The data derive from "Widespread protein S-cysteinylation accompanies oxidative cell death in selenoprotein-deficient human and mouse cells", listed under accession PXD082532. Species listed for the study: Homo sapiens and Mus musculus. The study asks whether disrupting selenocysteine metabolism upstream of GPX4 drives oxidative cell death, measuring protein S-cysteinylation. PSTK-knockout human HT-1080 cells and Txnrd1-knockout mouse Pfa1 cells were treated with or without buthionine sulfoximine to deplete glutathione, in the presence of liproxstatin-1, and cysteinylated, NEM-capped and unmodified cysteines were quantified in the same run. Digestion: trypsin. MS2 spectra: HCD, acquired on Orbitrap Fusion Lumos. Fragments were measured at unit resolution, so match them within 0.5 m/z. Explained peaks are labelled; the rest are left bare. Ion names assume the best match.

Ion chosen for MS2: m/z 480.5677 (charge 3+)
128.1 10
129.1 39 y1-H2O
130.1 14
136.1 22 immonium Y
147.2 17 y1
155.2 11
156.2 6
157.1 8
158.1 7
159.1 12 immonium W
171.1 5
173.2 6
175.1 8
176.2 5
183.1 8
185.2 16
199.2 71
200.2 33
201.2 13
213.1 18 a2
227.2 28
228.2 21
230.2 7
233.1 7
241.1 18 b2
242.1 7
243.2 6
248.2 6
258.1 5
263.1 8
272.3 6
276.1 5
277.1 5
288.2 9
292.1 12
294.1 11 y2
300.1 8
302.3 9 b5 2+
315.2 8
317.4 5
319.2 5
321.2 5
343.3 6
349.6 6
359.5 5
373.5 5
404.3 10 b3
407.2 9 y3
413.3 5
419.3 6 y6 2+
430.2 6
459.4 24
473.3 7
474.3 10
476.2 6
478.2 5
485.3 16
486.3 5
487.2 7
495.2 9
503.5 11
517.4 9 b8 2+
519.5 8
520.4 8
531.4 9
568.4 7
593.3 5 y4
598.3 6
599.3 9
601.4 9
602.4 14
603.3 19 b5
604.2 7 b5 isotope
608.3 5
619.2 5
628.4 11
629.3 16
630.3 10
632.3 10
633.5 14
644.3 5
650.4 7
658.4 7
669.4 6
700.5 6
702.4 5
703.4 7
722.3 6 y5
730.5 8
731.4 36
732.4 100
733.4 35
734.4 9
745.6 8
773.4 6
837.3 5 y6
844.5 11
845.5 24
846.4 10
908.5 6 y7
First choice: (+26)-VDYKADEWLM(ox)K [fairly confident]
Modifications: an acetaldehyde adduct on the N-terminus and oxidation on M10 | Theoretical neutral mass: 1438.6803 Da | Bonds covered: 9 of 10 | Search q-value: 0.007 | Neutral mass: 1438.681 Da